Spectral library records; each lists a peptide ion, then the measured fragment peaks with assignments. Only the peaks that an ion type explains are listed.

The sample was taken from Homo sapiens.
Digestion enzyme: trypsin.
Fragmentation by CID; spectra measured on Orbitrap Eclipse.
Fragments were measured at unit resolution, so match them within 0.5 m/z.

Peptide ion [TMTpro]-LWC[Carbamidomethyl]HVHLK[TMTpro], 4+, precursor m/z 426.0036
<pre>
159.10;8.0% immonium W,
282.76;17.2% y2^2+,
351.35;7.9% y3^2+,
366.78;11.5% y6^3+,
400.91;10.5% y4^2+,
418.33;43.3% b1,
419.46;7.6% b1 iso1,
451.32;64.4% y1,
452.33;14.9% y1 iso1,
469.44;50.6% y5^2+,
500.67;11.9% b5^2+,
549.48;55.3% y6^2+,
564.36;11.7% y2,
569.53;100.0% b6^2+,
604.41;12.3% b2,
605.39;4.6% b2 iso1,
642.53;16.7% y7^2+,
701.51;6.0% y3
</pre>
Match probability: 99%

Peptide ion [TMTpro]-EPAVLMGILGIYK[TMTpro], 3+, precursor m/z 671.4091
<pre>
451.32;35.1% y1,
452.31;6.2% y1 iso1,
501.90;16.1% b7^2+,
558.52;40.2% b8^2+,
614.59;100.0% b9^2+ or y2,
643.55;80.6% b10^2+,
656.44;2.4% y9^2+,
700.11;83.4% b11^2+,
727.48;10.3% y3,
728.54;2.5% y3 iso1,
781.67;48.6% b12^2+,
784.48;22.5% y4,
785.51;8.1% y4 iso1,
897.57;3.5% y5
</pre>
Match probability: 99%

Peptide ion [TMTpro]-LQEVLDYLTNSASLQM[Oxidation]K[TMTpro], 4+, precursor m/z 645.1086
<pre>
451.30;59.2% y1,
452.26;11.3% y1 iso1,
546.41;47.8% b2,
583.47;100.0% b7^2+,
598.37;30.5% y2,
599.73;40.4% y8^2+,
675.53;20.6% b3,
681.56;7.5% b9-H2O^2+,
690.61;42.0% b9^2+,
707.06;43.5% y10^2+,
726.42;13.3% y3,
774.50;18.2% b4,
788.68;20.5% y11^2+,
791.19;24.1% b11^2+,
826.66;32.3% b12^2+,
846.14;32.5% y12^2+,
861.16;12.7% b13-H2O^2+,
902.61;12.3% y13^2+,
917.71;11.3% b14-H2O^2+,
981.81;7.4% b15-H2O^2+,
1002.64;19.3% b6
</pre>
Match probability: 99%

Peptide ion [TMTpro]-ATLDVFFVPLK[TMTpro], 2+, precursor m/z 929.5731
<pre>
376.22;4.2% b1,
451.29;15.7% y1,
590.35;5.0% b3,
661.46;100.0% y3,
662.44;15.1% y3 iso1,
705.39;23.9% b4,
706.46;3.8% b4 iso1,
743.48;6.9% y4-NH3,
760.52;17.2% y4,
804.45;20.2% b5,
805.44;7.7% b5 iso1,
907.59;14.4% y5,
908.61;5.8% y5 iso1,
951.52;16.2% b6,
952.47;6.2% b6 iso1,
1054.57;13.7% y6,
1055.66;4.1% y6 iso1,
1098.61;28.3% b7,
1099.59;9.0% b7 iso1,
1153.67;14.0% y7,
1154.70;5.3% y7 iso1,
1169.67;4.5% a8,
1197.63;68.7% b8,
1198.68;21.3% b8 iso1,
1268.68;5.3% y8,
1407.79;5.2% b10,
1482.86;4.6% y10
</pre>
Match probability: 99%